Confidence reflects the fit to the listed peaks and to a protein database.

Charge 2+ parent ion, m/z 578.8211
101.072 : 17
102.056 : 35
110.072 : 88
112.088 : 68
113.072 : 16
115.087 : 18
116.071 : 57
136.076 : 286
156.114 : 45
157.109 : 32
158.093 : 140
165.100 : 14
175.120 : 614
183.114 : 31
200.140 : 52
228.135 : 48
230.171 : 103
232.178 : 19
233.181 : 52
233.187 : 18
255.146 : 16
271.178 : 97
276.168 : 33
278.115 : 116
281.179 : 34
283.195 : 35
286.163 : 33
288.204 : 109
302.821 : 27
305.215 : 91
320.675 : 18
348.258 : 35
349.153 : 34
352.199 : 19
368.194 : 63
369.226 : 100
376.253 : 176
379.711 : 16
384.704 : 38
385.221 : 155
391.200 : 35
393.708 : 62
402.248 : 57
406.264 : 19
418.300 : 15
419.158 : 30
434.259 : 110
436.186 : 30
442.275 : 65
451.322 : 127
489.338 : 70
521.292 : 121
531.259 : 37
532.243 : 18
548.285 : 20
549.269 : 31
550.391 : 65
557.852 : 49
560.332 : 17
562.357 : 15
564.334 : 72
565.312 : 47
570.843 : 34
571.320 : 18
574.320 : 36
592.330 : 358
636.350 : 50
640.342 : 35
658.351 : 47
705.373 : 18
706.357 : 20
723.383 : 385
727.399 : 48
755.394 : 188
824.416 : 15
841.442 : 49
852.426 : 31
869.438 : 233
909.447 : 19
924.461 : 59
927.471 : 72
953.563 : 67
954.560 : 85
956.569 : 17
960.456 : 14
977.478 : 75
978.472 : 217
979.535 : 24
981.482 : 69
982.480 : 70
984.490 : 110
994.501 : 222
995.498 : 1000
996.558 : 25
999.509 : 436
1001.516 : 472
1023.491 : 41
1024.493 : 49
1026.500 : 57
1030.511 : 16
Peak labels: 175.120: y(1), 723.383: y(6), 592.330: b(3), 136.076: immonium Y, 869.438: b(5), 755.394: b(4), 385.221: y(3)-17, 158.093: y(1)-17, 521.292: b(2), 434.259: b(1), 288.204: y(2), 271.178: y(2)-17, 305.215: whole tag, 564.334: a(3), 112.088: immonium R-17, 402.248: y(3), 636.350: y(5), 841.442: a(5), 727.399: a(4), 565.312: y(4), 574.320: b(3)-18, 391.200: YNL internal, 102.056: immonium E, 349.153: AYN internal, 157.109: y(1)-18, 436.186: SAYN internal, 706.357: y(6)-17, 548.285: y(4)-17, 406.264: a(1), 705.373: y(6)-18
Candidate: [TMTpro]-ESAYNLR (99%)
Chemical formula: C44[13C]7H82N12[15N]2O16
Calculated mass: 1155.6209 Da
Precursor mass error: +5.8 ppm
Explained intensity: 40%
Protein: Torsin-1A-interacting protein 1 (Tor1aip1, Q921T2)
Residues: 101-107
Organism: Mus musculus
Order taken from the database: none

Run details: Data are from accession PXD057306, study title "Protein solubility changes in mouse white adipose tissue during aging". Sample: Mus musculus. Experimental condition: run type: fraction series; material: white adipose tissue; fraction: basic pH reverse phase fraction 19. The peptides come from proteins digested with trypsin. Data were collected with HCD fragmentation on Q Exactive HF.